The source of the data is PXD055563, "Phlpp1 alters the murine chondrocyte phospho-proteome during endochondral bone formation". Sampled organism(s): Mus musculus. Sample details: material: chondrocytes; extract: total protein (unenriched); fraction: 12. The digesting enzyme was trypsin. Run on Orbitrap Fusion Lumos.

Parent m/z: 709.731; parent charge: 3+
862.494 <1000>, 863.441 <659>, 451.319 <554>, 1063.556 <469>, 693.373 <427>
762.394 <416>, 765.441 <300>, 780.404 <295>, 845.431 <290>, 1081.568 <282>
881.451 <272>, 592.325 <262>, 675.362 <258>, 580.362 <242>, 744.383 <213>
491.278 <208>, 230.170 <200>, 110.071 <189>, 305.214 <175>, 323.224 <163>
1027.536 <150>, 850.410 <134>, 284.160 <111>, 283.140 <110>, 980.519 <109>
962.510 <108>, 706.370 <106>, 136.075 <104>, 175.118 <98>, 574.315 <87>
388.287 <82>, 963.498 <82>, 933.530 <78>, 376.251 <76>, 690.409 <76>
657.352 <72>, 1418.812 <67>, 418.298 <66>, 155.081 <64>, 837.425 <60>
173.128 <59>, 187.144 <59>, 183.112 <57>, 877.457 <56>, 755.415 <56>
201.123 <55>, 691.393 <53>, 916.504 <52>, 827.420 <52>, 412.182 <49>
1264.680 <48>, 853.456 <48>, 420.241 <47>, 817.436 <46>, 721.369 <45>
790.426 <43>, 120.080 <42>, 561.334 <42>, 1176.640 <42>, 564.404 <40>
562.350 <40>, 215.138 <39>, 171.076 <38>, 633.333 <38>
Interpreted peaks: 862.494: y_5 | 863.441: b_6-H2O | 451.319: y_1 | 1063.556: b_8-H2O | 693.373: b_4 | 762.394: b_5-H2O | 765.441: y_4 | 780.404: b_5 | 1081.568: b_8 | 881.451: b_6 | 592.325: b_3 | 675.362: b_4-H2O | 580.362: y_2 | 491.278: b_2 | 305.214: cleaved tag | 283.140: PGQ internal | 980.519: b_7 | 962.510: b_7-H2O | 574.315: b_3-H2O | 933.530: y_6 | 376.251: b_1 | 690.409: y_3-H2O | 155.081: PG internal | 173.128: TV-CO internal | 187.144: TL-CO internal | 183.112: TV-H2O internal | 201.123: TV internal | 691.393: y_3-NH3 | 916.504: y_6-NH3 | 412.182: PGQE internal | 853.456: a_6 | 1176.640: b_9-H2O | 562.350: y_2-H2O | 215.138: TL internal
Ranking:
1. (tmtpro)-ADTTSTVTLAPGQEK(tmtpro), probability 99%
Modified residues: a TMTpro tag on the N-terminus and a TMTpro tag on K15; Elemental formula: C79[13C]14H157N19[15N]4O32; Calculated monoisotopic mass: 2126.1716 Da; Bond coverage: 13 of 14; Organism: Mus musculus; Neutral mass: 2126.171 Da